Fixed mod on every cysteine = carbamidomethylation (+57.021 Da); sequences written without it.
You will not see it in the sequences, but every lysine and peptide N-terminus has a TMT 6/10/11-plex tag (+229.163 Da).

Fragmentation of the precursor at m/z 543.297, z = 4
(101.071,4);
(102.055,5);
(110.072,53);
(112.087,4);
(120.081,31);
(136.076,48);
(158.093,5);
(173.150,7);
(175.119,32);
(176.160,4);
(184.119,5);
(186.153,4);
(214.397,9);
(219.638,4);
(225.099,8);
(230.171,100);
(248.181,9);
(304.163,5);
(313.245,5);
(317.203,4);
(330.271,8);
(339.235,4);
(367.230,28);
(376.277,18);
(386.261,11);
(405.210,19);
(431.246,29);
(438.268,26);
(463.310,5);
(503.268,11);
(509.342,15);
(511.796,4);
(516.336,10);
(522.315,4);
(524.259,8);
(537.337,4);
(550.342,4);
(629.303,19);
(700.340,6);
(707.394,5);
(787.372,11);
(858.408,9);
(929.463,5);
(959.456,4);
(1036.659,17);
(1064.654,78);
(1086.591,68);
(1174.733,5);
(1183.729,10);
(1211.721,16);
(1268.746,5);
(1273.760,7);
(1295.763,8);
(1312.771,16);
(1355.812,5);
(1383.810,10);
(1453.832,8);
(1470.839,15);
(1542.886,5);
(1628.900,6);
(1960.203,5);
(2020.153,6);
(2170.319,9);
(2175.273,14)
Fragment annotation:
| m/z | ion |
|---|---|
| 175.119 | y1 |
| 304.163 | y2 |
| 405.210 | y3 |
| 629.303 | y5 |
| 700.340 | y6 |
| 787.372 | y7 |
| 858.408 | y8 |
| 959.456 | y9 |
| 317.203 | b1 |
| 431.246 | b2 |
| 707.394 | b4 |
| 1064.654 | b5 |
| 1211.721 | b6 |
| 1312.771 | b7 |
| 1383.810 | b8 |
| 1470.839 | b9 |
| 1628.900 | b11 |
| 158.093 | y1-NH3 |
| 524.259 | y4-H2O |
| 516.336 | a3 |
| 1036.659 | a5 |
| 1183.729 | a6 |
| 1355.812 | a8 |
| 225.099 | SH internal |
| 102.055 | immonium E |
| 110.072 | immonium H |
| 112.087 | immonium R-NH3 |
| 120.081 | immonium F |
| 136.076 | immonium Y |
| 230.171 | intact tag |
Hits:
1. SNLYKFTASASHTER - very strong
Calculated mass: 2169.1584 Da
From protein: E3 SUMO-protein ligase ZNF451 (ZNF451, Q9Y4E5)
Organism: Homo sapiens
Residues whose order the peaks leave open: L3-Y4

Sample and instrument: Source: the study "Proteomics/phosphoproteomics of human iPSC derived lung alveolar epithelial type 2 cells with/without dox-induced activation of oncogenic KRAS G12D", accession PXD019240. The analysed material came from Homo sapiens. Recorded for this sample: strain: iPSC line with NKX2-1 GFP and SFTPC tdTomato reporters; material: iPSC-derived alveolar epithelial type 2 cells; genotype: doxycycline-inducible KRAS G12D in AAVS1; extract: whole proteome; tmt mix: doxycycline vs vehicle. Peptides were produced with trypsin as the protease. Recorded on Q Exactive HF-X. Fragment m/z values are singly charged equivalents where a charge could be assigned, and as recorded otherwise.